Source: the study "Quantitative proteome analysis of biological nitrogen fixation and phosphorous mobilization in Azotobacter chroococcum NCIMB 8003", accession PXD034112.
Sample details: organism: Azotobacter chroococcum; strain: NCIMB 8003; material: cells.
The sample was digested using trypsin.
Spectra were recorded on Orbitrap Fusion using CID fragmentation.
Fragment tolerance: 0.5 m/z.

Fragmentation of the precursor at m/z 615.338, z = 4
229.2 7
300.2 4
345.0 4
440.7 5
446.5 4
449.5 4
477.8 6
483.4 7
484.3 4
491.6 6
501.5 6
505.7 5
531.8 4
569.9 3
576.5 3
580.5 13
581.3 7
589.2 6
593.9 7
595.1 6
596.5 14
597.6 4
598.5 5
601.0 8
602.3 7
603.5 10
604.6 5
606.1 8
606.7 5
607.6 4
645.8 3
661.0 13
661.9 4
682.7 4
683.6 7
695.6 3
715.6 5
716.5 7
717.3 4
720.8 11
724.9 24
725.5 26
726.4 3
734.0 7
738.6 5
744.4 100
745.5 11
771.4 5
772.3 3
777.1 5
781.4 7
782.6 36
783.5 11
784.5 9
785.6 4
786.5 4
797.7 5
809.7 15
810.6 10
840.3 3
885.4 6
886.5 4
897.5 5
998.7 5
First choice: LDALKGNQGLQEELEFEQKLR (confidence 99%)
Backbone bonds with an ion: 9 of 20
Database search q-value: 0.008
Measured neutral mass: 2457.323 Da
Order not shown by the fragments: L4-G6, N7-Q8, E13-R21
Peak identities: y9++ 596.5, y10++ 661.0, y11++ 724.9, y13++ 809.7, y18+++ 720.8, y19+++ 744.4, y20+++ 782.6, b2 229.2, b3 300.2, b6 598.5, b9 897.5, b11++ 569.9, b6-H2O 580.5